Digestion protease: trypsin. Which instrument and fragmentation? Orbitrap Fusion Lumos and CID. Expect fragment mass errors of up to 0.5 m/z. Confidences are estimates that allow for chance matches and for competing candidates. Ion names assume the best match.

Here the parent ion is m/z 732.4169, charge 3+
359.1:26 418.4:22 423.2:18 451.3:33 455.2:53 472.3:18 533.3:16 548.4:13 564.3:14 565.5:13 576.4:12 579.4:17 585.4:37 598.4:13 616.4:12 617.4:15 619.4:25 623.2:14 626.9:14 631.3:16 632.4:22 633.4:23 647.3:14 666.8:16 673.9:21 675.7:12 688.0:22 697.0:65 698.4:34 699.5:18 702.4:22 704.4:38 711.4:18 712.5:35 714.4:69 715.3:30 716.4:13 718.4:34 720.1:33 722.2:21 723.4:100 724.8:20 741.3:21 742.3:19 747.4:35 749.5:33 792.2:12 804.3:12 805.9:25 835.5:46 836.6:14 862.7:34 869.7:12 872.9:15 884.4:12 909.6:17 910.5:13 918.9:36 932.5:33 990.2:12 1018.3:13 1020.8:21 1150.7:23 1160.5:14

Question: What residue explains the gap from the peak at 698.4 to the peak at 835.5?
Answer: Observed 137.1, residue mass 137.1, matched to histidine (H).

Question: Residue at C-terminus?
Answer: Arginine, symbol R.

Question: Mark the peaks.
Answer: 359.1 [y3] | 418.4 [b1 or y7++] | 472.3 [y4] | 533.3 [b2] | 585.4 [y5] | 632.4 [b3 or y11++] | 698.4 [y6] | 699.5 [y6 M+1] | 724.8 [y13++] | 747.4 [b4] | 749.5 [b11++] | 805.9 [b12++] | 835.5 [y7] | 836.6 [y7 M+1] | 862.7 [b13++] | 918.9 [b14++] | 932.5 [b6] | 1150.7 [y10] | 1160.5 [b8]

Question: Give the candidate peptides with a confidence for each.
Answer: [TMTpro]-LDVDGQIDSIHLLLSPR
How sure: 0.99

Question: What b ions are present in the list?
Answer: b2, b4, b6, b8, b11, b12, b13 and b14.